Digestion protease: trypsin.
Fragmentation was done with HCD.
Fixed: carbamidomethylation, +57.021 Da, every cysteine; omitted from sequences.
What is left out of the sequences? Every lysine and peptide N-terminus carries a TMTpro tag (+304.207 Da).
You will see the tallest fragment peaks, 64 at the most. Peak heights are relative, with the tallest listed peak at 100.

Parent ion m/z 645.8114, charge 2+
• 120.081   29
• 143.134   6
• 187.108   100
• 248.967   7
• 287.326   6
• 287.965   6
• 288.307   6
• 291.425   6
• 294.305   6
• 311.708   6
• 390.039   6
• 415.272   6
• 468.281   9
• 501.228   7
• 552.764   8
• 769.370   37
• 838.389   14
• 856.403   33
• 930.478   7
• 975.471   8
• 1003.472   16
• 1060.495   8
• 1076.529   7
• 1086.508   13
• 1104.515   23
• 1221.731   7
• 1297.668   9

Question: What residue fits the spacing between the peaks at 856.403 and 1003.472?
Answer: Spacing 147.069 -> phenylalanine (F), residue mass 147.068.

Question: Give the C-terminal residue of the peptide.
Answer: A (alanine).

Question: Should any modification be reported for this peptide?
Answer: No, there is none to report.

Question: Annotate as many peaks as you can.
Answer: y2 +PA (187.108), b1 +Y (468.281), b4 +ADD (769.370), b5 +S (856.403), b6 +F (1003.472), b7 +T (1104.515), b5-H2O (838.389), b7-H2O (1086.508), a6 (975.471), a7 (1076.529), imm F (120.081)

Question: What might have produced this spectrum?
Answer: YADDSFTPA, almost certain, 99%

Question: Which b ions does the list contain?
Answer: b1, b4, b5, b6 and b7.

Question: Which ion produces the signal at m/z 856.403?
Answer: The peak at m/z 856.403 comes from b5, that is, the first 5 residues (YADDS), charge 1+.

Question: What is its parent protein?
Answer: Ras-related protein Rab-3D (Rab3d, P35276), residues 42 to 50; the same sequence is also encoded elsewhere (other genes: 1).